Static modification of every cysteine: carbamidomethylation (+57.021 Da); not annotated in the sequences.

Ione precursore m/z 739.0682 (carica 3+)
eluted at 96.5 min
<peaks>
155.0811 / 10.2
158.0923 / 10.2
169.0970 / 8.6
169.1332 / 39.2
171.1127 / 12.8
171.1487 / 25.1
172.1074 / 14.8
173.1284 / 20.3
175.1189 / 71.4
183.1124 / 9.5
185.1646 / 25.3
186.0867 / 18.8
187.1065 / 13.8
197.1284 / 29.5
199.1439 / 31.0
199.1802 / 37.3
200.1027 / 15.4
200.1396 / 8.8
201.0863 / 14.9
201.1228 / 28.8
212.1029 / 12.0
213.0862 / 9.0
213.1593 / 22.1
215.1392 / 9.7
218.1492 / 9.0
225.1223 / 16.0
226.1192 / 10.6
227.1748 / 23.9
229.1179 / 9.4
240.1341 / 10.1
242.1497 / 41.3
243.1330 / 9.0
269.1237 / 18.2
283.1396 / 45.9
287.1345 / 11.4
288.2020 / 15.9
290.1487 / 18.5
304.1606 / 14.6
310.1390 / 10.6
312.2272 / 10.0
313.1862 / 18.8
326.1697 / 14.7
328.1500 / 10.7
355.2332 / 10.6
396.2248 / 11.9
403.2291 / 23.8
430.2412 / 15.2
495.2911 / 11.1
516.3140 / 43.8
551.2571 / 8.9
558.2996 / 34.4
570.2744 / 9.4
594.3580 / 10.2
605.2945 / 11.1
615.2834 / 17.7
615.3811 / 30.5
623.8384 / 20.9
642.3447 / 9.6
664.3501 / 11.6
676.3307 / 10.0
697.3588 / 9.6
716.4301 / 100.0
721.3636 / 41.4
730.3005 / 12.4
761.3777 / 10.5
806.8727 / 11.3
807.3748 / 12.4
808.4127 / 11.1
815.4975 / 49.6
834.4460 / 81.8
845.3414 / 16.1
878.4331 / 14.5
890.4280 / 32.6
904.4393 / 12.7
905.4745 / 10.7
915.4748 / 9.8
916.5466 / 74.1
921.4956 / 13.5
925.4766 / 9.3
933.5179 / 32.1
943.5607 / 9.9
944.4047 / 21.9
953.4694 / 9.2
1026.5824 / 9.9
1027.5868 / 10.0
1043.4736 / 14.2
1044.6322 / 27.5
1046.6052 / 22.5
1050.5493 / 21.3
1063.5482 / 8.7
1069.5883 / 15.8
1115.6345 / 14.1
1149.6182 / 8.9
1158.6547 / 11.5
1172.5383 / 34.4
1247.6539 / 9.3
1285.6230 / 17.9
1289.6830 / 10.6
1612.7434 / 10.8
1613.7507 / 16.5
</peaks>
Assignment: ILQGTVTSDANAQTVTVLVER
Estimated confidence: 99%
Not ruled out: none
Modified residues: none
Formula: C94H163N27O34
Precursor mass error: -1.3 ppm
From protein: Small ribosomal subunit protein uS17 (rpsQ, Q5LW49)
Position in protein: 5-25
Taxon: Ruegeria pomeroyi
Observed mass: 2214.183 Da
Order taken from the database: G4-D9, A10-N11, A12-Q13
Explained peaks: 158.0923 = y1-NH3, 175.1189 = y1, 199.1802 = a2, 227.1748 = b2, 287.1345 = y2-NH3, 304.1606 = y2, 312.2272 = int. VLV, 355.2332 = b3, 403.2291 = y3, 495.2911 = b5-H2O, 516.3140 = y4, 594.3580 = b6-H2O, 615.3811 = y5, 642.3447 = y12-NH3 2+, 716.4301 = y6, 815.4975 = y7, 915.4748 = b9, 916.5466 = y8, 1026.5824 = y9-H2O, 1027.5868 = y9-H2O isotope, 1115.6345 = y10
Further peaks fit a co-eluting peptide: LQAAFAPTELEVVDDSESHR (3+), giving 242.1497 = b2, 313.1862 = b3, 615.2834 = y5, 845.3414 = y7, 944.4047 = y8, 1043.4736 = y9, 1612.7434 = y14

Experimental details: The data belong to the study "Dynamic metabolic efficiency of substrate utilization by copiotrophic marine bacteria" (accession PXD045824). Organisms in this study: Alteromonas macleodii and Ruegeria pomeroyi DSS-3. Conditions of this sample: strain: DSS-3; material: cells; medium: acetate. The peptides result from digestion with trypsin. Which instrument? Orbitrap Fusion.